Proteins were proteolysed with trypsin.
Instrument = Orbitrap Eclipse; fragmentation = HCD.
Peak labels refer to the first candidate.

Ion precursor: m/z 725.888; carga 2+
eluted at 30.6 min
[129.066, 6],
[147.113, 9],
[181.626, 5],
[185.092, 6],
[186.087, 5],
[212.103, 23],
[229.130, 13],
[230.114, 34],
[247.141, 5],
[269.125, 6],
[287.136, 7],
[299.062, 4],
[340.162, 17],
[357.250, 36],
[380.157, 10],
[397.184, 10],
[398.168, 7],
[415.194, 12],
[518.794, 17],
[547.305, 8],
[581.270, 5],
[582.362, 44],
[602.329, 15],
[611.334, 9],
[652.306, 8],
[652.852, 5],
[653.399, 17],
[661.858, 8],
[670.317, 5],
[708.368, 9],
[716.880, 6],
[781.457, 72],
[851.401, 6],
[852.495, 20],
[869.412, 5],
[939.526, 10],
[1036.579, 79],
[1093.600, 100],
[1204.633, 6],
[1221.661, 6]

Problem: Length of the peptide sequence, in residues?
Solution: 16 residues in total.

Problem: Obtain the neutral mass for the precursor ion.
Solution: 1449.761 Da [(m/z − 1.00728) × 2].

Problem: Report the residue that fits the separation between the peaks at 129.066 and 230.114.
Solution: Spacing 101.048 -> threonine (T), residue mass 101.048.

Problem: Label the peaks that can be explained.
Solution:
ion	m/z
y1	147.113
y3	357.250
y5	582.362
y6	653.399
y8	781.457
y9	852.495
y10	939.526
y11	1036.579
y11 2+	518.794
y12	1093.600
y12 2+	547.305
y13	1221.661
y13 2+	611.334
y14 2+	661.858
b2	129.066
b3	230.114
b5	415.194
b8	670.317
b11	869.412
y13-NH3	1204.633
y13-H2O 2+	602.329
y14-H2O 2+	652.852
b3-H2O	212.103
b4-H2O	340.162
b5-H2O	397.184
b5-NH3	398.168
b7-H2O	581.270
b8-H2O	652.306
b11-H2O	851.401
prec-H2O 2+	716.880
int(PS)	185.092
int(QG)	186.087
int(TQG-H2O)	269.125
int(TQG)	287.136

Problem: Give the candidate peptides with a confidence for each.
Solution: GATQGPSAGAAPQPIK
Probability: 0.99
Lower-ranked matches: none close

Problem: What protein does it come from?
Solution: Zinc finger protein 830 (Znf830, A0A8C2LH16), residues 87 to 102 (not unique: other genes encoding it, 1).

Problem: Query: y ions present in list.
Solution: y1, y3, y5, y6, y8, y9, y10, y11, y12, y13 and y14.